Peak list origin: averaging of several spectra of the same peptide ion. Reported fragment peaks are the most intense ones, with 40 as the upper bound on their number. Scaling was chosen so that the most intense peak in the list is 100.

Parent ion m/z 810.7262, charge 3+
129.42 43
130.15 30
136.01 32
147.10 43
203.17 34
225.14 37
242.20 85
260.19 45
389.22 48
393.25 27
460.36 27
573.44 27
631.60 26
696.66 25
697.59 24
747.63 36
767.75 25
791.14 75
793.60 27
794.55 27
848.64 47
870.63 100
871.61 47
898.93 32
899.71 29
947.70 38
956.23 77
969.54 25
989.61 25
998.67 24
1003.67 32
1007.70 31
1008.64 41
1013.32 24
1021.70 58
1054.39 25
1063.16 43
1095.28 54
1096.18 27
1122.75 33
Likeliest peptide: LQM(ox)MNTDSTGNVDHPSILAELK (possible); alternatively LQMM(ox)NTDSTGNVDHPSILAELK (possible)
Localization is not certain.
Assigned peaks (top candidate): 147.10 = y1 | 260.19 = y2 | 460.36 = y4 | 573.44 = y5 | 870.63 = y8 | 1007.70 = y9 | 1122.75 = y10 | 747.63 = y14²⁺ | 791.14 = y15²⁺ | 848.64 = y16²⁺ | 898.93 = y17²⁺ | 956.23 = y18²⁺ | 1095.28 = y20²⁺ | 242.20 = b2 | 130.15 = y1-NH3 | 989.61 = y9-H2O | 389.22 = y3 or b3 | 1021.70 = y19²⁺ or b19²⁺ | 871.61 = y8 13C

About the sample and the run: The biological material was derived from Zea mays. For these spectra the fragmentation method was HCD. Fragment tolerance: 0.5 m/z.